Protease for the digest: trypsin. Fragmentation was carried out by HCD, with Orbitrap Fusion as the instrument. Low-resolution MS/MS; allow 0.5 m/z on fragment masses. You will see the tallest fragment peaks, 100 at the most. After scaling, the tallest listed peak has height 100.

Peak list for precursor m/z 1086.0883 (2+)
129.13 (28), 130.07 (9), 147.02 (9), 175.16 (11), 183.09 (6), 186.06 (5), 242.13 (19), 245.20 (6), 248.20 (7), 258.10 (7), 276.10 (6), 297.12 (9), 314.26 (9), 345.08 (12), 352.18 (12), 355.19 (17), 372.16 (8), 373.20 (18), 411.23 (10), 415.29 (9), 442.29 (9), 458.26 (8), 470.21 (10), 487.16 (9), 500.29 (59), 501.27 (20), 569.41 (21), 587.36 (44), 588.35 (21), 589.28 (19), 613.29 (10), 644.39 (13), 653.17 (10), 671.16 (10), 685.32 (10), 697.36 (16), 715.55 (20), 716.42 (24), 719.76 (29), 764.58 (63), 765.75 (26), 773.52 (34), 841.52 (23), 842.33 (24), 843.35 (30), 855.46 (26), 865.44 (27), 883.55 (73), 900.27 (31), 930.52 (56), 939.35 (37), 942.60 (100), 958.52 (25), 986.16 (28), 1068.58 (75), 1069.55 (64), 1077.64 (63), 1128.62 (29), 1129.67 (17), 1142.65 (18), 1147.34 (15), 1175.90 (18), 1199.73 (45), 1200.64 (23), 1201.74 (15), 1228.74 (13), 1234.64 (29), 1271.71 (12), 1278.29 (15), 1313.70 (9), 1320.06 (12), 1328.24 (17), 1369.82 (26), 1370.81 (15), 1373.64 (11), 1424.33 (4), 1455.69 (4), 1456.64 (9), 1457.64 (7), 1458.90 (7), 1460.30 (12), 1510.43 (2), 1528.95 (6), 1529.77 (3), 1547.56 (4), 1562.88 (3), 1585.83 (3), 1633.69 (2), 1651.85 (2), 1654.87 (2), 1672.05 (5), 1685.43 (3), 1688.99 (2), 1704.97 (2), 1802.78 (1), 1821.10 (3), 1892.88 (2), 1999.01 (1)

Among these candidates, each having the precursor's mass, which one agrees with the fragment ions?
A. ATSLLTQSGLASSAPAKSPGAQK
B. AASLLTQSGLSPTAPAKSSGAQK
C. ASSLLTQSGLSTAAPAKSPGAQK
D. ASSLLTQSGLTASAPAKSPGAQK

A, namely ATSLLTQSGLASSAPAKSPGAQK. Matched ions (b and y): 16 for A, 5 for B, 8 for C and 8 for D.

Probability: 99%
Identified fragments: {"y1-H2O+": 129.13, "y1+": 147.02, "b3-H2O+": 242.13, "y2-NH3+": 258.10, "b4-H2O+": 355.19, "b4+": 373.20, "a5+": 458.26, "y5+": 500.29, "y5+ iso1": 501.27, "b6-H2O+": 569.41, "y6+ or b6+": 587.36, "y15++": 685.32, "b7-H2O+ or y7-H2O+": 697.36, "y7+ or b7+": 715.55, "b9-H2O+": 841.52, "b9-NH3+": 842.33, "y9-H2O+": 865.44, "y9+": 883.55, "y19++": 900.27, "y12+": 1128.62, "y12+ iso1": 1129.67, "y13+": 1199.73, "b14-NH3+": 1271.71, "y15+": 1369.82, "y15+ iso1": 1370.81, "b18-NH3+": 1654.87, "b18+": 1672.05}